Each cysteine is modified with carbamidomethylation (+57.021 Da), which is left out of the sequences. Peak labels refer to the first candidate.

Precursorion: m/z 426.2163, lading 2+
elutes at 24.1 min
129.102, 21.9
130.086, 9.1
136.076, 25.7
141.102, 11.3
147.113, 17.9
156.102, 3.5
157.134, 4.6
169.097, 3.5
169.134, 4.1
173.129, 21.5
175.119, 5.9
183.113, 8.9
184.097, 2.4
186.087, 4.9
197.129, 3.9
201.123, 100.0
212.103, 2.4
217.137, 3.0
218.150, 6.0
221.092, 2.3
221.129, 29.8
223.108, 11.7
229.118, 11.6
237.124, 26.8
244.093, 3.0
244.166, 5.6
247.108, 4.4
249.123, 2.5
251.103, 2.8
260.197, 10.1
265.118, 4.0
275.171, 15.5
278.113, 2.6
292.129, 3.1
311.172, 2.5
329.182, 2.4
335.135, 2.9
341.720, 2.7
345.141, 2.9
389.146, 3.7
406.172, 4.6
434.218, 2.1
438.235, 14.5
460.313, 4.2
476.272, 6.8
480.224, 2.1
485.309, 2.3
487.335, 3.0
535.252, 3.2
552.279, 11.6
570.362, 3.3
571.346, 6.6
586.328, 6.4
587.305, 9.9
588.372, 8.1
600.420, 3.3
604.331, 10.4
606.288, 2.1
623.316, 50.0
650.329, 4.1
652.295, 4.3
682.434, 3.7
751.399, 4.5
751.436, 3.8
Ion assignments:
  201.123 a2
  623.316 y6
  136.076 Imm-Y
  129.102 y1-H2O
  147.113 y1
  275.171 y3
  438.235 y4
  552.279 y5
  229.118 b2
  130.086 y1-NH3
  218.150 y2
  186.087 int(AN)
  406.172 int(ANYG)
  535.252 y5-NH3
  292.129 int(YGA)
  335.135 int(NYG)
  278.113 int(NY)
  221.092 int(YG)
  606.288 y6-NH3
Peptide: DLANYGAK
Confidence in the match: 99%
PTMs: none; Elemental formula: C37H58N10O13; Error: -0.5 ppm; Matched intensity: 53%; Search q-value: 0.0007; Precursor neutral mass: 850.418 Da; Residues whose order the peaks leave open: D1-L2

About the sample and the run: Species in the dataset: Sulfurospirillum multivorans and Sulfurospirillum cavolei NBRC 109482. Sample conditions: material: cells; extract: crude extract, short SDS gel cleanup. The digestion used trypsin. Instrument: Orbitrap Fusion (fragmentation by HCD).